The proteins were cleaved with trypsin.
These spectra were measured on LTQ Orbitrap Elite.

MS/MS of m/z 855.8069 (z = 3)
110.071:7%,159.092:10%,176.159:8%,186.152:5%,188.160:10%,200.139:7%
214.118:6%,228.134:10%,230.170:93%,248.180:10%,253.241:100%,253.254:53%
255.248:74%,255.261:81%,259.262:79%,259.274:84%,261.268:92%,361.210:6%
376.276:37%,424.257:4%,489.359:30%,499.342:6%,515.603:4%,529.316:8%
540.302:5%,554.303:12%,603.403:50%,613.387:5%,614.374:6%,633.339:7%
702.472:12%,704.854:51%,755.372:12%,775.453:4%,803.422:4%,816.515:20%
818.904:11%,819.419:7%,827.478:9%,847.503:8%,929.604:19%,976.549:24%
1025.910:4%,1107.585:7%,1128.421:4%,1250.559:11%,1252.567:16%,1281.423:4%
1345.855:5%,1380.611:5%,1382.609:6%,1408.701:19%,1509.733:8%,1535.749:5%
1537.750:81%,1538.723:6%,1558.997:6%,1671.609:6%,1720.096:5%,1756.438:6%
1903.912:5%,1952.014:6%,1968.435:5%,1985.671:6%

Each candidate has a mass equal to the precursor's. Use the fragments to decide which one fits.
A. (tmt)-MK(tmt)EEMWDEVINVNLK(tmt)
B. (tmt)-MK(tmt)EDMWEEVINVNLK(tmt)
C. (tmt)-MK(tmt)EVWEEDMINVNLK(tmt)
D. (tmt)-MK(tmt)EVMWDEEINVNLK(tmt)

(tmt)-MK(tmt)EEMWDEVINVNLK(tmt), candidate A.

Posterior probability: 99%
Fragment assignments: whole tag (230.17), b8 (1537.75), b7^2+ (704.85), y3 (603.40), y1 (376.28), y2 (489.36), b4 (976.55), y5 (816.52), b7 (1408.70), y6 (929.60), b5^2+ (554.30), y4 (702.47), b9^2+ (818.90), imm(W) (159.09), b3 (847.50), b5 (1107.59), b1 (361.21), b3^2+ (424.26)